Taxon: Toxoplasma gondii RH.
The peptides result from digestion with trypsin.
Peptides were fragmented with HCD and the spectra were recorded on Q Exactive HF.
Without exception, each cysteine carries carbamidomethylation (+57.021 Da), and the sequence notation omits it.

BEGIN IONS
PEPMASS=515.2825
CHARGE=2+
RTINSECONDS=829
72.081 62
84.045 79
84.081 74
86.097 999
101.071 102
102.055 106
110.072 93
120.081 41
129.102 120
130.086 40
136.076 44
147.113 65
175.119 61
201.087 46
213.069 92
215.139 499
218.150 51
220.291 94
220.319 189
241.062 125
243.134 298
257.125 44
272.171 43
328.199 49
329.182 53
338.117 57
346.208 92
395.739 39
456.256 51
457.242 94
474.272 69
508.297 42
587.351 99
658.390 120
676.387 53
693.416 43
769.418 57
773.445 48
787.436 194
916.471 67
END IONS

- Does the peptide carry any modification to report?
  No modifications to list.

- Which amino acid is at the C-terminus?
  Lysine [K].

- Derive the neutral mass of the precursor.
  From (m/z − 1.00728) × 2 we get 1028.550 Da.

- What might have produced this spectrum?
  LEEALQQAK
Posterior probability: 99%

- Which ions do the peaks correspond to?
  - 86.097: immonium L/I
- 215.139: a2
- 243.134: b2
- 787.436: y7
- 658.390: y6
- 129.102: y1-H2O
- 102.055: immonium E
- 101.071: immonium Q
- 587.351: y5
- 457.242: y4-NH3
- 346.208: y3
- 84.045: immonium E-H2O
- 84.081: immonium K-NH3
- 474.272: y4
- 916.471: y8
- 147.113: y1
- 769.418: y7-H2O
- 329.182: y3-NH3
- 218.150: y2
- 456.256: y4-H2O
- 328.199: y3-H2O
- 201.087: int(EA)
- 257.125: int(QQ)
- 130.086: y1-NH3

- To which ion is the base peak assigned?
  The peak at m/z 86.097 is immonium L/I: the immonium ion of leucine or isoleucine.

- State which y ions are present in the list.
  y1, y2, y3, y4, y5, y6, y7 and y8.

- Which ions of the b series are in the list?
  b2.